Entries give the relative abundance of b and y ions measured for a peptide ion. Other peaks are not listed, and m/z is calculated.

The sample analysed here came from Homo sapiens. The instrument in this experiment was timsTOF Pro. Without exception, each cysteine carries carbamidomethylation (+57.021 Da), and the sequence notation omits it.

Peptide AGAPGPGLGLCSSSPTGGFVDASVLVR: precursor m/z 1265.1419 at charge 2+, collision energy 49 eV
<peaks>
1) 297.156=100.0 b4
2) 354.177=59.4 b5
3) 508.251=30.4 b7
4) 573.372=72.5 y5
5) 621.336=44.9 b8
6) 644.409=72.5 y6
7) 678.357=71.0 b9
8) 759.436=39.1 y7
9) 791.441=52.2 b10
10) 858.504=63.8 y8
11) 951.472=31.9 b11
12) 1005.573=14.5 y9
13) 1062.594=36.2 y10
14) 1125.536=40.6 b13
15) 1212.568=40.6 b14
16) 1317.716=76.8 y13
17) 1410.668=59.4 b16
</peaks>

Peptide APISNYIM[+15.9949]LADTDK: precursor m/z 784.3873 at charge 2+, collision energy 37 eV
<peaks>
1) 262.140=97.1 y2
2) 363.187=53.6 y3
3) 369.213=72.5 b4
4) 483.256=15.9 b5
5) 549.251=65.2 y5
6) 646.320=59.4 b6
7) 662.336=58.0 y6
8) 809.371=66.7 y7
9) 922.455=100.0 y8
10) 1085.518=56.5 y9
11) 1199.561=56.5 y10
12) 1286.593=78.3 y11
13) 1399.677=71.0 y12
14) 1421.662=40.6 b13
</peaks>

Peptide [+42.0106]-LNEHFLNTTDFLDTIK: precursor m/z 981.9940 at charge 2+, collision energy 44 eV
<peaks>
1) 260.197=5.0 y2
2) 270.145=26.6 b2
3) 361.245=32.8 y3
4) 399.187=19.3 b3
5) 476.271=29.3 y4
6) 536.246=9.6 b4
7) 589.356=20.1 y5
8) 683.315=100.0 b5
9) 736.424=28.2 y6
10) 796.399=51.0 b6
11) 851.451=7.7 y7
12) 910.442=21.6 b7
13) 952.499=8.9 y8
14) 1011.489=3.9 b8
15) 1053.546=17.8 y9
16) 1112.537=8.9 b9
17) 1167.589=10.4 y10
18) 1227.564=18.9 b10
19) 1280.673=30.9 y11
20) 1602.743=13.9 b13
</peaks>

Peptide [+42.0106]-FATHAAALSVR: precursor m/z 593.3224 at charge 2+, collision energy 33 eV
<peaks>
1) 261.123=15.9 b2
2) 274.187=3.2 y2
3) 361.219=15.0 y3
4) 362.171=12.4 b3
5) 474.303=11.5 y4
6) 499.230=27.7 b4
7) 545.341=44.2 y5
8) 570.267=10.4 b5
9) 616.378=75.3 y6
10) 641.304=12.4 b6
11) 687.415=100.0 y7
12) 712.341=12.9 b7
13) 824.474=16.4 y8
14) 825.425=9.9 b8
15) 925.521=39.6 y9
16) 996.559=12.0 y10
</peaks>

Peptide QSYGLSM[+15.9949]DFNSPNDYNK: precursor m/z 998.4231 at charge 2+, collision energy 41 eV
<peaks>
1) 216.098=53.6 b2
2) 261.156=44.6 y2
3) 379.161=40.4 b3
4) 424.219=15.7 y3
5) 436.183=14.5 b4
6) 539.246=31.9 y4
7) 549.267=38.0 b5
8) 636.299=30.7 b6
9) 653.289=23.5 y5
10) 750.342=100.0 y6
11) 837.374=25.9 y7
12) 898.361=30.7 b8
13) 951.417=24.7 y8
14) 1045.430=27.1 b9
15) 1098.485=32.5 y9
16) 1159.472=35.5 b10
17) 1213.512=6.0 y10
18) 1246.505=21.7 b11
19) 1360.547=13.9 y11
20) 1560.663=22.9 y13
</peaks>

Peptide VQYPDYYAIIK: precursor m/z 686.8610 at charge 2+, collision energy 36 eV
<peaks>
1) 228.134=100.0 b2
2) 373.281=16.2 y3
3) 391.198=55.9 b3
4) 444.318=18.2 y4
5) 603.277=28.6 b5
6) 607.381=27.3 y5
7) 766.341=7.1 b6
8) 770.445=23.4 y6
9) 885.472=32.5 y7
10) 982.524=38.3 y8
11) 1145.588=36.4 y9
</peaks>

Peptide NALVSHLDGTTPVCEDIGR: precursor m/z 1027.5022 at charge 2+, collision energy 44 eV
<peaks>
1) 299.171=88.9 b3
2) 345.224=68.7 y3
3) 398.240=100.0 b4
4) 485.272=56.5 b5
5) 622.331=29.3 b6
6) 735.415=72.7 b7
7) 749.325=11.1 y6
8) 848.393=34.4 y7
9) 850.442=87.9 b8
10) 945.446=70.7 y8
11) 1008.511=31.3 b10
12) 1046.494=29.3 y9
13) 1109.559=28.3 b11
14) 1204.563=68.7 y11
15) 1319.590=22.2 y12
16) 1432.674=66.7 y13
</peaks>

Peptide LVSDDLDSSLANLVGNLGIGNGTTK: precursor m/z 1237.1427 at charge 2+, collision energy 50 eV
<peaks>
1) 248.160=28.2 y2
2) 349.208=69.2 y3
3) 406.230=50.0 y4
4) 520.273=47.4 y5
5) 530.246=64.1 b5
6) 577.294=88.5 y6
7) 643.330=16.7 b6
8) 690.378=35.9 y7
9) 747.400=100.0 y8
10) 758.357=66.7 b7
11) 845.389=43.6 b8
12) 860.484=62.8 y9
13) 932.421=14.1 b9
14) 974.527=30.8 y10
15) 1031.548=87.2 y11
16) 1045.505=53.9 b10
17) 1116.542=59.0 b11
18) 1130.616=69.2 y12
19) 1230.585=68.0 b12
20) 1243.700=53.9 y13
21) 1343.669=74.4 b13
22) 1357.743=37.2 y14
23) 1428.781=41.0 y15
24) 1442.737=30.8 b14
</peaks>

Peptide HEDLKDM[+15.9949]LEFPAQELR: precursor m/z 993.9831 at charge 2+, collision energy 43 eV
<peaks>
1) 267.109=84.3 b2
2) 382.136=47.2 b3
3) 417.246=100.0 y3
4) 495.220=50.6 b4
5) 623.315=57.3 b5
6) 713.394=87.6 y6
7) 738.342=62.9 b6
8) 860.462=57.3 y7
9) 885.377=57.3 b7
10) 989.505=43.8 y8
11) 998.461=47.2 b8
12) 1102.589=30.3 y9
13) 1127.504=40.5 b9
14) 1364.651=49.4 y11
15) 1492.746=12.4 y12
</peaks>

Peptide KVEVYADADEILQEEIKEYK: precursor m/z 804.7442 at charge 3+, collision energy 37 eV
<peaks>
1) 228.171=11.7 b2
2) 310.176=14.6 y2
3) 357.213=7.3 b3
4) 438.727=16.9 b8²⁺
5) 439.219=10.5 y3
6) 456.282=14.2 b4
7) 469.745=15.6 y7²⁺
8) 496.240=22.0 b9²⁺
9) 560.761=25.2 b10²⁺
10) 567.314=29.5 y4
11) 590.316=24.9 y9²⁺
12) 617.304=40.0 b11²⁺
13) 619.345=8.0 b5
14) 646.858=17.8 y10²⁺
15) 680.398=12.4 y5
16) 690.382=14.9 b6
17) 711.380=19.9 y11²⁺
18) 804.412=8.9 y13²⁺
19) 805.409=100.0 b7
20) 809.440=8.2 y6
21) 876.446=15.8 b8
22) 897.444=14.0 y15²⁺
23) 938.483=7.6 y7
24) 978.975=18.5 y16²⁺
25) 991.473=12.1 b9
26) 1028.510=11.4 y17²⁺
27) 1052.028=14.9 b18²⁺
28) 1066.542=15.3 y8
29) 1093.031=19.2 y18²⁺
30) 1120.516=19.4 b10
31) 1133.560=12.6 b19²⁺
32) 1142.565=12.4 y19²⁺
33) 1179.626=2.5 y9
34) 1233.600=10.5 b11
35) 1292.710=3.2 y10
36) 1607.816=10.3 y13
</peaks>

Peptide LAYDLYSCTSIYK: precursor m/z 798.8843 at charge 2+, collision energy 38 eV
<peaks>
1) 463.219=72.2 b4
2) 576.303=63.9 b5
3) 611.340=33.3 y5
4) 739.366=15.3 b6
5) 771.371=69.4 y6
6) 826.398=70.8 b7
7) 858.403=73.6 y7
8) 1021.466=100.0 y8
9) 1087.476=16.7 b9
10) 1134.550=13.9 y9
11) 1249.577=15.3 y10
12) 1412.640=63.9 y11
</peaks>

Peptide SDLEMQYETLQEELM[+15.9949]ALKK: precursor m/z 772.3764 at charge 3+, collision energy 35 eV
<peaks>
1) 275.208=42.1 y2
2) 316.150=57.1 b3
3) 388.292=19.3 y3
4) 445.193=100.0 b4
5) 459.329=45.7 y4
6) 553.300=31.4 y9²⁺
7) 576.233=37.9 b5
8) 606.364=59.3 y5
9) 609.842=17.1 y10²⁺
10) 660.366=54.3 y11²⁺
11) 704.292=50.0 b6
12) 719.448=7.1 y6
13) 724.887=47.9 y12²⁺
14) 806.419=82.1 y13²⁺
15) 848.491=20.0 y7
16) 867.355=21.4 b7
17) 870.448=70.0 y14²⁺
18) 935.968=99.3 y15²⁺
19) 977.534=45.0 y8
20) 996.398=15.0 b8
21) 1000.489=56.4 y16²⁺
22) 1057.031=65.0 y17²⁺
23) 1105.592=28.6 y9
24) 1114.545=30.0 y18²⁺
25) 1218.676=47.1 y10
26) 1319.724=16.4 y11
27) 1448.766=7.9 y12
</peaks>

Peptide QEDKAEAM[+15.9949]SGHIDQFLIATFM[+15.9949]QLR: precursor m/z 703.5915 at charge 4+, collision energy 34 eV
<peaks>
1) 355.686=100.0 y5²⁺
2) 373.135=42.5 b3
3) 406.210=91.5 y6²⁺
4) 416.262=26.4 y3
5) 563.297=63.2 y4
6) 572.267=26.4 b5
7) 657.293=92.4 b12²⁺
8) 710.365=36.8 y5
9) 714.807=70.8 b13²⁺
10) 778.836=80.2 b14²⁺
11) 811.413=48.1 y6
12) 852.370=23.6 b15²⁺
13) 882.450=90.6 y7
14) 908.912=47.2 b16²⁺
15) 995.534=23.6 y8
16) 1051.497=23.6 b19²⁺
17) 1108.618=34.0 y9
</peaks>

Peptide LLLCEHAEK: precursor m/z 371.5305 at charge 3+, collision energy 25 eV
<peaks>
1) 276.155=23.7 y2
2) 347.193=100.0 y3
3) 387.166=59.2 y6²⁺
4) 484.251=52.0 y4
5) 500.250=27.6 y8²⁺
6) 613.294=36.8 y5
7) 629.333=17.1 b5
8) 773.325=70.4 y6
9) 886.409=16.4 y7
</peaks>